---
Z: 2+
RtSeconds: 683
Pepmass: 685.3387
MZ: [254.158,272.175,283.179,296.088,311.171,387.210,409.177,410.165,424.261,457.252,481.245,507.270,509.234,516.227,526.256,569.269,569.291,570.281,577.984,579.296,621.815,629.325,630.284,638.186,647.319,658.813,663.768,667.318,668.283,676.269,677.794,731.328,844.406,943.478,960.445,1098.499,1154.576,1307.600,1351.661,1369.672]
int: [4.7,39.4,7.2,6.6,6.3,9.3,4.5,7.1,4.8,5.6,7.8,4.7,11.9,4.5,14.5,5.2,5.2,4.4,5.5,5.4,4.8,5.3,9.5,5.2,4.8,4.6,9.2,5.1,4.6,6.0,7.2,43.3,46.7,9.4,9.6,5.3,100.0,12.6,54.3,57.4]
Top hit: QSPNVLTQDDPR
Posterior probability: 99%
Other possibilities: -
Modifications: none | Share of listed intensity explained: 64% | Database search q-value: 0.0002 | Organism: Akkermansia muciniphila | Residues whose order the peaks leave open: Q1-S2, P3-N4, Q8-D10, P11-R12
Fragment ions: y2-18 = 254.16, y2 = 272.18, internal PNV = 311.17, b4-18 = 409.18, b4-17 = 410.17, b5-17 = 509.23, b5 = 526.26, y10-17^2 = 569.27, y5 = 630.28, y6 = 731.33, y7 = 844.41, y8 = 943.48, b10 = 1098.50, y10 = 1154.58, precursor = 1369.67

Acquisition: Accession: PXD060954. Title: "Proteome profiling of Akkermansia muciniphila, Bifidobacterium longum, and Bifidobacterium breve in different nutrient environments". The analysed material came from Akkermansia muciniphila ATCC BAA-835. Conditions of this sample: strain: ATCC BAA-835; treatment: monoculture; medium: BHI base medium; material: cell pellet; time: 24 h. Proteins were digested with trypsin. Data were collected on timsTOF Pro.